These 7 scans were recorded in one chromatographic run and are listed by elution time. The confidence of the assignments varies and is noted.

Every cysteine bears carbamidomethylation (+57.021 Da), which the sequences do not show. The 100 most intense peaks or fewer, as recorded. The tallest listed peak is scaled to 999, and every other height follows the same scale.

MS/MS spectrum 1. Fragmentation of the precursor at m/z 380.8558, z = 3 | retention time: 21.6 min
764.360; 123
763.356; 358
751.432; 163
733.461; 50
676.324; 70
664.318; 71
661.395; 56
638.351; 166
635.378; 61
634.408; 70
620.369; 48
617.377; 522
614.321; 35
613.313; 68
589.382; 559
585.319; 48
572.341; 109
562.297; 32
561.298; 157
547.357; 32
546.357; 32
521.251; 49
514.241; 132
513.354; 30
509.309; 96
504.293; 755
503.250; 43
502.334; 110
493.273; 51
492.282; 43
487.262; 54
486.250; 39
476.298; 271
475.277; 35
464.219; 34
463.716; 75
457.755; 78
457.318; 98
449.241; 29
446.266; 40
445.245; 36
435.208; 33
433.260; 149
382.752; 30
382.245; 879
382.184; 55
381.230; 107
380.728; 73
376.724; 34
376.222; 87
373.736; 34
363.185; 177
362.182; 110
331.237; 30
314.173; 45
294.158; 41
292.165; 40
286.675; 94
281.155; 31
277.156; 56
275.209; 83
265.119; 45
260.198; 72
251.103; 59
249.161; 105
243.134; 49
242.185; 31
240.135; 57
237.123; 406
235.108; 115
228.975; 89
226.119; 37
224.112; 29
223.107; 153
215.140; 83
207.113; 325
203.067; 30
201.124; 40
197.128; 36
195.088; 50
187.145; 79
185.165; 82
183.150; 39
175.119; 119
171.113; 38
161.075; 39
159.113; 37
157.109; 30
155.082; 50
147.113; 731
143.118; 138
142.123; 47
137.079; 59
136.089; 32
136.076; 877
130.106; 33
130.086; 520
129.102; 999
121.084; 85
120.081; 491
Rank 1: ITYSDEREK (prob. 98%)
Mods: none
Chemical formula: C48H77N13O19
Mass error: -0.3 ppm
Specificity: one end was not made by the enzyme
Explained peaks: y1-H2O at 129.102; y1-NH3 at 130.086; y1-H2O M+1 at 130.106; imm(Y) at 136.076; imm(Y) M+1 at 137.079; y1 at 147.113; a2 at 187.145; b2-H2O at 197.128; b2 at 215.140; y4^2 at 281.155; y7^2 at 463.716; y7^2 M+1 at 464.219; y8^2 at 514.241; y4 at 561.298; y4 M+1 at 562.297; y5 at 676.324; y6 at 763.356; y6 M+1 at 764.360

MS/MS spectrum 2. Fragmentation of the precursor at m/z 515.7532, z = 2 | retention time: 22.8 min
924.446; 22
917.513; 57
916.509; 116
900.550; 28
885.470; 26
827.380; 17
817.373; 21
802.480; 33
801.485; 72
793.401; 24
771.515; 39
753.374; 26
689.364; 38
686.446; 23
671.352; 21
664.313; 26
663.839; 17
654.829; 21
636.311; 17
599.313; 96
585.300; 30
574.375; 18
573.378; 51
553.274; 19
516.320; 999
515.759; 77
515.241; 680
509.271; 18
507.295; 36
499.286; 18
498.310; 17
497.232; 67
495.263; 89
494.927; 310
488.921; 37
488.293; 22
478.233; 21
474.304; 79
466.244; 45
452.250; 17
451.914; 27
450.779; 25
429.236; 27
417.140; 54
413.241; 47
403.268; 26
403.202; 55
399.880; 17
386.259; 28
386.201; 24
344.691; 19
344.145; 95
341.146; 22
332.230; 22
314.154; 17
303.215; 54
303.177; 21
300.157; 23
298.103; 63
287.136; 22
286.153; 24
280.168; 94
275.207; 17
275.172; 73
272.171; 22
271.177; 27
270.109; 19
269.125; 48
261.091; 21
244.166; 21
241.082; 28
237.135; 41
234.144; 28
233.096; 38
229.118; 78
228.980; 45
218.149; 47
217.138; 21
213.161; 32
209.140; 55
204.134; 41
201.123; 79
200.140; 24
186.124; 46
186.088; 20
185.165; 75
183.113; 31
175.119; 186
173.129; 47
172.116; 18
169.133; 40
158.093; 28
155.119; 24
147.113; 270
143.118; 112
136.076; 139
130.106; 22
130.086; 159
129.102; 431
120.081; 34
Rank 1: YGK[+14.0157]DWYGK (prob. 25%) / YGKD[+14.0157]WYGK (prob. 15%)
The peaks do not settle the modification site.
Explained peaks for the first candidate: y1-H2O at 129.102; y1-NH3 at 130.086; y1-H2O M+1 at 130.106; imm(Y) at 136.076; y1 at 147.113; y2-H2O at 186.124; y2 at 204.134; b4 at 478.233; precursor^2 at 515.759; y4 at 553.274; b5 at 664.313; y6-NH3 at 793.401; b6 at 827.380

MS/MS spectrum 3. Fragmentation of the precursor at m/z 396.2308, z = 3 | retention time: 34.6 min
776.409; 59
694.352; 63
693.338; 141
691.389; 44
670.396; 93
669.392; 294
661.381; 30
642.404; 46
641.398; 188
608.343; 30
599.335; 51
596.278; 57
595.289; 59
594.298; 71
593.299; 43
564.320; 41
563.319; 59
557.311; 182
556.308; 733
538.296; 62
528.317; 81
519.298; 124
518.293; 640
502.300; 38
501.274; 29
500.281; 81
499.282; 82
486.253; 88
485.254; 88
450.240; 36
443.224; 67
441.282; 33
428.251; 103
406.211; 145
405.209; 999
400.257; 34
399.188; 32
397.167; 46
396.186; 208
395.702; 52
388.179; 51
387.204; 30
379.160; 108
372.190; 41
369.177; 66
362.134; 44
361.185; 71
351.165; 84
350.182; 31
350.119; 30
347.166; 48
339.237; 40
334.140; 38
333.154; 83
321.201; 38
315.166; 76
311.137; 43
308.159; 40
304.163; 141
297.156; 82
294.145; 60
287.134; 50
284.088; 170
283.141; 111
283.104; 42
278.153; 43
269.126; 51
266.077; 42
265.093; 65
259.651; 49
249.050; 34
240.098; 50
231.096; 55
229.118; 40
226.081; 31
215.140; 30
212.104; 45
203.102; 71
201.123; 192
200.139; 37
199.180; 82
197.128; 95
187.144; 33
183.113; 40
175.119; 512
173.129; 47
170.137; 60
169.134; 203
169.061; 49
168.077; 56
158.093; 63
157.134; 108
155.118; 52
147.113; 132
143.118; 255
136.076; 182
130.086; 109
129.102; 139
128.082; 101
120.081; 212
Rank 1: none found

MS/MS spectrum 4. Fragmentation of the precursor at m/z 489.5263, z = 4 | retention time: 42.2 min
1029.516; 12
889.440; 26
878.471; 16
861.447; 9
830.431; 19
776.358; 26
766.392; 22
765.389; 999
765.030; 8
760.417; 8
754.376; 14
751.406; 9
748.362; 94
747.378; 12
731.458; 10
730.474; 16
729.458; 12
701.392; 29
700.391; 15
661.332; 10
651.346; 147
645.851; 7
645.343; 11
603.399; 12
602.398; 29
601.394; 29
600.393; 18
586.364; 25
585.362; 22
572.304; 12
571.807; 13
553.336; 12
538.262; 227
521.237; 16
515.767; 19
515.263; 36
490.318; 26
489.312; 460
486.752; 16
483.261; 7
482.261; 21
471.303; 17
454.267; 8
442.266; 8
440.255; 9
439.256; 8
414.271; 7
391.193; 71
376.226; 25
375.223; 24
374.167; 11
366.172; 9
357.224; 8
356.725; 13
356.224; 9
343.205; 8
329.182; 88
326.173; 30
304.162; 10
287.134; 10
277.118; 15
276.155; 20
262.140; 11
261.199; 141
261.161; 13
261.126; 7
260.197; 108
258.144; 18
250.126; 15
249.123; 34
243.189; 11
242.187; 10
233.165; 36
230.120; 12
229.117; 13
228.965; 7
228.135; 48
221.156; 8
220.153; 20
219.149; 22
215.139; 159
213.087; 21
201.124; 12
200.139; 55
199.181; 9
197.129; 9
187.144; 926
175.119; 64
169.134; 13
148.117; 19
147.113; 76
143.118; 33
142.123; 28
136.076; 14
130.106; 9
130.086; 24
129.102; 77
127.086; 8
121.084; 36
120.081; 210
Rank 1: VKPDIIFLGPDQK[+14.0157]VDEK (prob. 15%) / VKPDIIFLGPD[+14.0157]QKVDEK (prob. 10%) / VKPDIIFLGPDQKVD[+14.0157]EK (prob. 10%)
The peaks do not settle the modification site.
Explained peaks for the first candidate: imm(F) at 120.081; imm(F) M+1 at 121.084; y1-H2O at 129.102; y1-NH3 at 130.086; y1-H2O M+1 at 130.106; y1 at 147.113; y1 M+1 at 148.117; y2-H2O at 258.144; y2 at 276.155; b4 at 440.255; y8^2 at 486.752; y9^2 at 515.263; y9^2 M+1 at 515.767; b5 at 553.336; y10^2 at 571.807; y10^2 M+1 at 572.304; y11^2 at 645.343; y6 at 760.417; y9 at 1029.516

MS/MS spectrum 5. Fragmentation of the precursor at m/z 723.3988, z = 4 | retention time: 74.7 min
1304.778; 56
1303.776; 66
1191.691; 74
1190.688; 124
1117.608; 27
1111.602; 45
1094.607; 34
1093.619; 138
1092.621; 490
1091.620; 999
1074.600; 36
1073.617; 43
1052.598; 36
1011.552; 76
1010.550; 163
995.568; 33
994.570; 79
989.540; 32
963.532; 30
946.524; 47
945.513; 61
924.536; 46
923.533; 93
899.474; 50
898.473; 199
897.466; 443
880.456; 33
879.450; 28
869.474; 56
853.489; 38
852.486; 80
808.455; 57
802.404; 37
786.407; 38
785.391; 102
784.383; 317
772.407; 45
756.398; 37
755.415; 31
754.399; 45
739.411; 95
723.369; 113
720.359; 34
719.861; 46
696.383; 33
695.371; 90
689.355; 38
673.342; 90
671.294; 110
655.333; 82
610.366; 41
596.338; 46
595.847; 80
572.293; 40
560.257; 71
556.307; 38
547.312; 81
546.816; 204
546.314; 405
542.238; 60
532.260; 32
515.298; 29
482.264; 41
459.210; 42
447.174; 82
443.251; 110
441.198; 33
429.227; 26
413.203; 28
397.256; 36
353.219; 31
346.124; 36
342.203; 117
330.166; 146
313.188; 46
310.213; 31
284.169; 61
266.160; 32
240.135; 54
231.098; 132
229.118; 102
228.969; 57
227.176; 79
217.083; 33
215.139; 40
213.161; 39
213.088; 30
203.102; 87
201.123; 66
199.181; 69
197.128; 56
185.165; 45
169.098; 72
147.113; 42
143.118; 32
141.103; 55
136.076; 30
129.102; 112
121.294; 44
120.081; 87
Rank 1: KVTN[+0.9840]DELLITETDILVPAALENVIHK picked at isotope +1 (prob. 90%)
Mods: deamidation on N4
Chemical formula: C129H217N31O43
Explained peaks: y1-H2O at 129.102; int PA-CO at 141.103; y1 at 147.113; int PA at 169.098; int LV-CO at 185.165; int VP at 197.128; int LL-CO at 199.181; int VT at 201.123; int TE-CO at 203.102; int TE-H2O at 213.088; int LV at 213.161; int IT at 215.139; int TN[+0.9840] at 217.083; int LL at 227.176; int DI at 229.118; int TE at 231.098; int PAA at 240.135; y2-H2O at 266.160; y2 at 284.169; int LVP at 310.213; int TDI at 330.166; int DIL at 342.203; int ETD at 346.124; int PAAL at 353.219; y3 at 397.256; int TDIL at 443.251; int TETD at 447.174; int ETDI at 459.210; int PAALE at 482.264; y10^2 at 546.314; y10^2 M+1 at 546.816; y10^2 M+2 at 547.312; y11^2 at 595.847; y5 at 610.366; b6-NH3 at 671.294; y6 at 739.411; y15-NH3^2 at 808.455; y7 at 852.486; y7 M+1 at 853.489; b8-NH3 at 897.466; b8-NH3 M+1 at 898.473; b8-NH3 M+2 at 899.474; y8 at 923.533; y8 M+1 at 924.536; y9 at 994.570; y9 M+1 at 995.568; b9-NH3 at 1010.550; b9-NH3 M+1 at 1011.552; y10-H2O at 1073.617; y10-NH3 at 1074.600; y10 at 1091.620; y10 M+1 at 1092.621; y10 M+2 at 1093.619; y11 at 1190.688; y11 M+1 at 1191.691; y12 at 1303.776; y12 M+1 at 1304.778

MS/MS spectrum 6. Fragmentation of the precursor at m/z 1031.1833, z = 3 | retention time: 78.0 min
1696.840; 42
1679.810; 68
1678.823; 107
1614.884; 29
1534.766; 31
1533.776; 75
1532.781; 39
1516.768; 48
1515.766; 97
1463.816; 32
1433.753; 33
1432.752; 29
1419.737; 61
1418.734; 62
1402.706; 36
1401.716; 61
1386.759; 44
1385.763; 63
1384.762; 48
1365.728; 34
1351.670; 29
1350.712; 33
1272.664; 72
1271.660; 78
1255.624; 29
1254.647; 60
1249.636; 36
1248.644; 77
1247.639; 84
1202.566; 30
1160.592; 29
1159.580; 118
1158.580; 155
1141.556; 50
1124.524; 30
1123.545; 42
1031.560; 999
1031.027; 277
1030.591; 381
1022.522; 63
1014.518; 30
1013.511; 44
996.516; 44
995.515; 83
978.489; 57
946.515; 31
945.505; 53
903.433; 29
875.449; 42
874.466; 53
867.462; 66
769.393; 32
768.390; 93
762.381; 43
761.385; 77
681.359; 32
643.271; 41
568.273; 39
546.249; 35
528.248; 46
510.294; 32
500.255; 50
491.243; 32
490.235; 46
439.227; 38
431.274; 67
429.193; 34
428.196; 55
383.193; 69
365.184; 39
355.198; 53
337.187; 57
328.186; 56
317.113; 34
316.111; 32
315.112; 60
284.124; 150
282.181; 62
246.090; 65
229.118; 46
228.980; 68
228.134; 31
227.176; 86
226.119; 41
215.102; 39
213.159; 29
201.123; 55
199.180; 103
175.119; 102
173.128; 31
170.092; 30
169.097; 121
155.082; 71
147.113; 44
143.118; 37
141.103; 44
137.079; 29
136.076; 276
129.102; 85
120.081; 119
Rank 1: LIYPAM[+15.9949]QVSDIFYMDLDIALGGTDQRK picked at isotope +2 (prob. 85%)
Mods: oxidation on M6
Chemical formula: C138H217N33O43S2
Explained peaks: imm(F) at 120.081; y1-H2O at 129.102; imm(Y) at 136.076; imm(Y) M+1 at 137.079; y1 at 147.113; a2 at 199.180; b2 at 227.176; int LGG at 228.134; y3 at 431.274; y7 at 761.385; y7 M+1 at 762.381; y8 at 874.466; y9 at 945.505; y9 M+1 at 946.515; y17^2 at 978.489; b11 at 1247.639; b11 M+1 at 1248.644; y13 at 1401.716; y14-NH3 at 1515.766; y14-NH3 M+1 at 1516.768; y14 at 1532.781; y14 M+1 at 1533.776; y14 M+2 at 1534.766; y15-NH3 at 1678.823

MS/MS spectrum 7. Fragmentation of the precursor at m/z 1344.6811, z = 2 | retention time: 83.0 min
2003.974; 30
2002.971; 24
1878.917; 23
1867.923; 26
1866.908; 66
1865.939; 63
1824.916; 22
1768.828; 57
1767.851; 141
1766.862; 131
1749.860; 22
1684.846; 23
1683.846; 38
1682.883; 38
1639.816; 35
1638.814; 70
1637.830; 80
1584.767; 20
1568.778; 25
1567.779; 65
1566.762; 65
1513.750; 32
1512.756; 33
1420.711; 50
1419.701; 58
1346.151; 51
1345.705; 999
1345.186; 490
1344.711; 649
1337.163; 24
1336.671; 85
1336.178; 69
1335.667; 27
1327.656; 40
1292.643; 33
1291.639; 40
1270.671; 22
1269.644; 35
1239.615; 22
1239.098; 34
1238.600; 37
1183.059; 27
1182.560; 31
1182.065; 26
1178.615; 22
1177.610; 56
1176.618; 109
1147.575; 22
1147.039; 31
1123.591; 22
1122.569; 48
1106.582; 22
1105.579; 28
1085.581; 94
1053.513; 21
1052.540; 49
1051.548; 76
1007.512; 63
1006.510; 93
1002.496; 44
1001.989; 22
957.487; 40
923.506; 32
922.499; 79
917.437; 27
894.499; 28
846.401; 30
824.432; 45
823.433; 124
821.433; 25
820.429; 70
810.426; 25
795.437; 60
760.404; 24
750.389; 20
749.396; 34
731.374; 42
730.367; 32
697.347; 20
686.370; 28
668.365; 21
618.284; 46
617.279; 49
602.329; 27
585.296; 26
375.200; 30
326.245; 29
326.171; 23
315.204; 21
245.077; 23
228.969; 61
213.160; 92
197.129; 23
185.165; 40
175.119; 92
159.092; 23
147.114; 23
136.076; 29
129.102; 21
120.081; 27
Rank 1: no peptide assigned

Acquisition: Sample conditions: organism: Metallosphaera javensis; material: whole cells; treatment: none (host monoculture). The proteins underwent trypsin digestion. These are HCD spectra acquired on Orbitrap Exploris 480.